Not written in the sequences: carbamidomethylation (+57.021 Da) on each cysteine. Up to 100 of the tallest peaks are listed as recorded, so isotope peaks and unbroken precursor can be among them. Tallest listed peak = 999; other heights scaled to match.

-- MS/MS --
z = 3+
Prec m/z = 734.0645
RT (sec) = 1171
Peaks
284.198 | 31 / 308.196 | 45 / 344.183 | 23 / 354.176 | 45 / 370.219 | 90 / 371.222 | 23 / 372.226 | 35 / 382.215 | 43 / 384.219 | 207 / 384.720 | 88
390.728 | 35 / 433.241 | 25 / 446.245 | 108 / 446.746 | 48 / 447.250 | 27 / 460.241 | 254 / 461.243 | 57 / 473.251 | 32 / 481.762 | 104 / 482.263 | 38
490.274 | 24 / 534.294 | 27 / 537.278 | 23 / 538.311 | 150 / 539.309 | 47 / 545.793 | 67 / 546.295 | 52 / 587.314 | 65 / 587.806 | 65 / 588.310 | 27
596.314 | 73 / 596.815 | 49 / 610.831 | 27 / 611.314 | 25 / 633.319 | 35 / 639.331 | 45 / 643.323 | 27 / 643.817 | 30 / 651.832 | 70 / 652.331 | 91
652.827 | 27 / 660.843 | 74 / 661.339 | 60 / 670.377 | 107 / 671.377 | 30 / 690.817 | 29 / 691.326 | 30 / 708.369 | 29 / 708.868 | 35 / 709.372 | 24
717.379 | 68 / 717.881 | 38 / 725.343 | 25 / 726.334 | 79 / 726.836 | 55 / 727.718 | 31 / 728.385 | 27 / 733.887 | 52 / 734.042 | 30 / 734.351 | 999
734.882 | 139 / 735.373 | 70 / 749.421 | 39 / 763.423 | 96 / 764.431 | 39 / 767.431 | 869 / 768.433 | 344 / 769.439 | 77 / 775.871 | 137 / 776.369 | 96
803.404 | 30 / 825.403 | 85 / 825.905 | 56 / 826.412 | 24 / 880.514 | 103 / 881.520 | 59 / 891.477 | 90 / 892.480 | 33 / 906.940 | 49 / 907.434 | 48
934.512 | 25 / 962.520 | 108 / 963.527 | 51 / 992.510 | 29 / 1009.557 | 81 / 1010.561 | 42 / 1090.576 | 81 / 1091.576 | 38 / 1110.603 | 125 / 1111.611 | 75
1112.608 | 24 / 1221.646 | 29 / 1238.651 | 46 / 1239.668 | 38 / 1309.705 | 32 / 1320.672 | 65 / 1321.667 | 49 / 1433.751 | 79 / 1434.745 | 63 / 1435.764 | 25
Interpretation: VNRPAPQQAQTELPPLPESK
Confidence: near certain, 99%
Elemental formula: C96H158N28O31; Error: +3.1 ppm; Cleavages seen: 11 of 19; Protein: Integration host factor (BHS09_28230, A0A4Y6DMJ6); Position in protein: 89-108; Taxon: Myxococcus xanthus; Precursor neutral mass: 2199.172 Da
Fragment annotation:
- internal-LPP, 308.196
- internal-TEL, 344.183
- internal-PQQ, 354.176
- b(3)+, 370.219
- b(3)+ isotope, 371.222
- b(7)++, 382.215
- y(7)++, 384.219
- y(7)++ isotope, 384.720
- b(8)++, 446.245
- b(8)++ isotope, 446.746
- b(8)++ 2nd isotope, 447.250
- y(4)+, 460.241
- y(4)+ isotope, 461.243
- b(9)-NH3++, 473.251
- b(9)++, 481.762
- b(9)++ isotope, 482.263
- internal-PPLPE, 534.294
- b(10)-NH3++, 537.278
- b(5)+, 538.311
- b(10)++, 545.793
- b(10)++ isotope, 546.295
- b(11)-H2O++, 587.314
- b(11)-NH3++, 587.806
- b(11)-NH3++ isotope, 588.310
- b(11)++, 596.314
- b(11)++ isotope, 596.815
- y(11)-H2O++, 610.831
- b(12)-H2O++, 651.832
- b(12)-NH3++, 652.331
- b(12)-NH3++ isotope, 652.827
- b(12)++, 660.843
- b(12)++ isotope, 661.339
- y(6)+, 670.377
- y(6)+ isotope, 671.377
- b(13)-H2O++, 708.369
- b(13)-NH3++, 708.868
- b(13)-NH3++ isotope, 709.372
- b(13)++, 717.379
- b(13)++ isotope, 717.881
- precursor-NH3+++, 728.385
- y(7)-H2O+, 749.421
- b(7)+, 763.423
- b(7)+ isotope, 764.431
- y(7)+, 767.431
- y(7)+ isotope, 768.433
- y(7)+ 2nd isotope, 769.439
- y(8)+, 880.514
- y(8)+ isotope, 881.520
- b(8)+, 891.477
- b(8)+ isotope, 892.480
- b(9)+, 962.520
- b(9)+ isotope, 963.527
- y(9)+, 1009.557
- y(9)+ isotope, 1010.561
- b(10)+, 1090.576
- b(10)+ isotope, 1091.576
- y(10)+, 1110.603
- y(10)+ isotope, 1111.611
- y(10)+ 2nd isotope, 1112.608
- y(11)-NH3+, 1221.646
- y(11)+, 1238.651
- y(12)+, 1309.705
- b(12)+, 1320.672
- b(12)+ isotope, 1321.667
- b(13)+, 1433.751
- b(13)+ isotope, 1434.745

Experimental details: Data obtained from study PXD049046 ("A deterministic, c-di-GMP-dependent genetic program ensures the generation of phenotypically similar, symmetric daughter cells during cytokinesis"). This one is from Myxococcus xanthus. The sample: material: cells; treatment: biotin 100 µM and cephalexin 35 µg/ml; time: 4 h; medium: 1% CTT liquid medium; extract: streptavidin enrichment of biotinylated proteins, on-bead tryptic digest. Protein cleavage by trypsin. Spectra were acquired by HCD fragmentation; the instrument was Orbitrap Exploris 480.